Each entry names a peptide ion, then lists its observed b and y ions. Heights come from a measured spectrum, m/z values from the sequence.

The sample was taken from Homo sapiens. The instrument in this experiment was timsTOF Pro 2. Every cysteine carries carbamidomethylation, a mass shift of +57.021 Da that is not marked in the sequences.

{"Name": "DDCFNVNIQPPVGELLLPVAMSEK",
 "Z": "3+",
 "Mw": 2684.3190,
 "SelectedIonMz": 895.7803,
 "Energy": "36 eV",
 "mass_to_charge": [381.197, 391.092, 494.228, 652.203, 741.915, 751.272, 761.386, 790.442, 978.399, 987.554, 1106.457, 1286.702, 1579.876],
 "relInt": [100, 98, 74, 45, 74, 79, 81, 60, 65, 18, 35, 40, 18],
 "ann": ["y7++", "b3+", "y4+", "b5+", "y14++", "b6+", "y7+", "y15++", "b8+", "y9+", "b9+", "y12+", "y15+"]}

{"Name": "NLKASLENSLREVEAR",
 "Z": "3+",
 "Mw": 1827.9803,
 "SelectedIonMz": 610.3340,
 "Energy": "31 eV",
 "mass_to_charge": [246.156, 375.199, 427.266, 436.751, 474.267, 479.254, 480.267, 514.298, 537.289, 601.810, 603.310, 613.846, 627.382, 658.352, 701.868, 737.386, 756.425, 759.411, 792.423, 801.434, 827.942, 857.976, 872.495, 1070.584],
 "relInt": [19, 13, 24, 11, 14, 20, 32, 25, 32, 31, 19, 8, 8, 8, 63, 100, 10, 4, 27, 75, 8, 17, 4, 24],
 "ann": ["y2+", "y3+", "b4+", "y7++", "y4+", "b9++", "y8++", "b5+", "y9++", "y10++", "y5+", "b11++", "b6+", "y11++", "y12++", "y13++", "b7+", "y6+", "b14++", "y14++", "b15++", "y15++", "y7+", "b10+"]}

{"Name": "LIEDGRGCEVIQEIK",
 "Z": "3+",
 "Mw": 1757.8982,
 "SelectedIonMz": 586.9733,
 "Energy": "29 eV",
 "mass_to_charge": [260.197, 389.239, 451.213, 471.245, 517.298, 644.838, 702.351, 729.451, 766.872, 823.414, 1075.545, 1129.531],
 "relInt": [44, 68, 100, 65, 46, 83, 58, 12, 81, 23, 49, 11],
 "ann": ["y2+", "y3+", "b8++", "b4+", "y4+", "y11++", "y12++", "y6+", "y13++", "y14++", "y9+", "b10+"]}

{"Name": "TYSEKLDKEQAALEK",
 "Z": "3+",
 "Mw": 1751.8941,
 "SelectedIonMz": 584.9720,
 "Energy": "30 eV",
 "mass_to_charge": [394.711, 460.277, 516.272, 531.314, 572.814, 636.862, 647.320, 659.372, 744.899, 788.415, 1031.537],
 "relInt": [53, 46, 13, 13, 39, 52, 28, 100, 13, 41, 70],
 "ann": ["y7++", "y4+", "y9++", "y5+", "y10++", "y11++", "b11++", "y6+", "y13++", "y7+", "y9+"]}

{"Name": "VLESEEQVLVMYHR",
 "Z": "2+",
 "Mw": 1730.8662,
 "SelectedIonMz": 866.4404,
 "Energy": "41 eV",
 "mass_to_charge": [312.178, 342.202, 429.234, 475.241, 558.277, 606.282, 687.320, 705.350, 815.378, 818.434, 914.447, 917.503, 1027.531, 1045.561, 1126.599, 1174.604, 1257.640, 1303.646, 1390.678, 1519.721, 1557.762],
 "relInt": [19, 29, 53, 44, 10, 100, 22, 84, 69, 53, 47, 49, 9, 39, 48, 17, 18, 9, 41, 20, 36],
 "ann": ["y2+", "b3+", "b4+", "y3+", "b5+", "y4+", "b6+", "y5+", "b7+", "y6+", "b8+", "y7+", "b9+", "y8+", "b10+", "y9+", "b11+", "y10+", "y11+", "y12+", "b13+"]}

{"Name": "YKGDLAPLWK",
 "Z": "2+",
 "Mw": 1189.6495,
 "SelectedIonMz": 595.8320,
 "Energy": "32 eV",
 "mass_to_charge": [349.187, 464.214, 543.329, 577.298, 614.366, 648.335, 727.450, 745.388, 842.477, 899.499, 1027.594],
 "relInt": [64, 40, 100, 20, 82, 20, 23, 32, 10, 36, 39],
 "ann": ["b3+", "b4+", "y4+", "b5+", "y5+", "b6+", "y6+", "b7+", "y7+", "y8+", "y9+"]}

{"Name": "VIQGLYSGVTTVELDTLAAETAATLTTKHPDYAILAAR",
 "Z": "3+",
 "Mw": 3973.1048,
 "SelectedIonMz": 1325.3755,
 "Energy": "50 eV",
 "mass_to_charge": [511.324, 563.804, 674.387, 761.419, 818.441, 917.509, 1428.261, 1460.800, 1529.309],
 "relInt": [100, 21, 90, 43, 52, 41, 98, 83, 40],
 "ann": ["b5+", "y10++", "b6+", "b7+", "b8+", "b9+", "y27++", "b14+", "y29++"]}

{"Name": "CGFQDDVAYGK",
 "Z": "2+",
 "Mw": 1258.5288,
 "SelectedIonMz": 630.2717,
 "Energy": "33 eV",
 "mass_to_charge": [204.134, 365.128, 367.198, 438.235, 493.186, 537.303, 608.213, 652.330, 723.240, 767.357, 893.346, 895.416, 1042.484, 1056.409, 1099.505],
 "relInt": [29, 63, 100, 48, 19, 47, 48, 19, 10, 58, 24, 52, 48, 47, 41],
 "ann": ["y2+", "b3+", "y3+", "y4+", "b4+", "y5+", "b5+", "y6+", "b6+", "y7+", "b8+", "y8+", "y9+", "b9+", "y10+"]}